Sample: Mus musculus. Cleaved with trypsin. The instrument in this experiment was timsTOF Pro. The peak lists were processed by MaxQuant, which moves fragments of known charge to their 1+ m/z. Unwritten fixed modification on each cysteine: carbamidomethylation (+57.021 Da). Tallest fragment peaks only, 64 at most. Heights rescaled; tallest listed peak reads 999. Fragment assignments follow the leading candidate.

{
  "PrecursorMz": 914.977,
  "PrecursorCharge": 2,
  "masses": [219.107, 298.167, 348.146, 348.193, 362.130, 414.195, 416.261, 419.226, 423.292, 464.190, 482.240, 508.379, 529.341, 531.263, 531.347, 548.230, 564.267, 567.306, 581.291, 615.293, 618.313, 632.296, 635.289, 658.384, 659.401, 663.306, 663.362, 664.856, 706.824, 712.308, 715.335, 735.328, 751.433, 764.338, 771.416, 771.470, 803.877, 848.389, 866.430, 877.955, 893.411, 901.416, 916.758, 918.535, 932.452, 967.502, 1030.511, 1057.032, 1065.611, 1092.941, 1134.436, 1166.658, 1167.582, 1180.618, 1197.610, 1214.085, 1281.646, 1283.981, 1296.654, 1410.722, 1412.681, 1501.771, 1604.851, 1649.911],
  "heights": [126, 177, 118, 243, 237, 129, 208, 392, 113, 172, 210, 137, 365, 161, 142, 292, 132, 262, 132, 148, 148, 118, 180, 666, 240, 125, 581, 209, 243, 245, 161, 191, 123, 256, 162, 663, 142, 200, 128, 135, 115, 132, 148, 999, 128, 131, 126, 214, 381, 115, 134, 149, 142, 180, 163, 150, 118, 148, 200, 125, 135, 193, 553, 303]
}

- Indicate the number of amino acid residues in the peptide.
  It has 15 residues.

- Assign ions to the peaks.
  416.261	y3 +IQR
529.341	y4 +L
658.384	y5 +E
771.470	y6 +L
918.535	y7 +F
1065.611	y8 +F
1166.658	y9 +T
1410.722	y11 +ED
348.193	b3 +SLF
419.226	b4 +A
663.306	b6 +ED
764.338	b7 +T
893.411	b8-18

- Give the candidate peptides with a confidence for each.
  SLFAEDTFFLELIQR, 99%

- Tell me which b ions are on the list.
  b3, b4, b6 and b7.

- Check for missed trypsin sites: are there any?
  Missed cleavages: none.